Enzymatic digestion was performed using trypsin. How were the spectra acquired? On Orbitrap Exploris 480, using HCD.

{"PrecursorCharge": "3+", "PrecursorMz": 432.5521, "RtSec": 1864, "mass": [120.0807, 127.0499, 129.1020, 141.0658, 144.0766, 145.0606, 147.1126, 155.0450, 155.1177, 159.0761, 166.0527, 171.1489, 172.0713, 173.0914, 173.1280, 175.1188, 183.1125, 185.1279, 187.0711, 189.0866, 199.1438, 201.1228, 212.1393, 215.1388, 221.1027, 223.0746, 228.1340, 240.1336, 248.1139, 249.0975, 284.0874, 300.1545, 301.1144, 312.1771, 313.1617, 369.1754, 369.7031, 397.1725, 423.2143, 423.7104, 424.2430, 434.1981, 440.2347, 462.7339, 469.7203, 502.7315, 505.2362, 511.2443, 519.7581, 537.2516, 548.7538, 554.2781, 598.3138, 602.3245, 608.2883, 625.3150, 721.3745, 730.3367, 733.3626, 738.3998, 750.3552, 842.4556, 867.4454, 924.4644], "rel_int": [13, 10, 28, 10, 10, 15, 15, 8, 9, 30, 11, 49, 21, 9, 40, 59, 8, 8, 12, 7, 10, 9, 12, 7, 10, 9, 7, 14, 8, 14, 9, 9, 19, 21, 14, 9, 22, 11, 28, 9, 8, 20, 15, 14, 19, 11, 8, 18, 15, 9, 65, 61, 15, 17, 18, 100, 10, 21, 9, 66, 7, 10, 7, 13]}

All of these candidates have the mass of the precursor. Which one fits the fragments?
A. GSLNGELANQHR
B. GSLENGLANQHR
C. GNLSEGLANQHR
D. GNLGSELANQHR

Answer: A

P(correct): 99%
What each peak is: {"127.0499": "b2-H2O", "144.0766": "int NG-CO", "145.0606": "b2", "159.0761": "int GE-CO", "172.0713": "int NG", "173.1280": "int SL-CO", "175.1188": "y1", "183.1125": "int SL-H2O", "185.1279": "int LA", "187.0711": "int GE", "201.1228": "int SL", "228.1340": "int LN", "240.1336": "b3-H2O", "300.1545": "int GEL", "301.1144": "int NGE", "312.1771": "y2", "313.1617": "y5++", "369.7031": "y6++", "440.2347": "y3", "462.7339": "y8++", "511.2443": "y9-NH3++", "519.7581": "y9++", "537.2516": "y4-NH3", "554.2781": "y4", "608.2883": "y5-NH3", "625.3150": "y5", "721.3745": "y6-NH3", "738.3998": "y6", "867.4454": "y7", "924.4644": "y8"}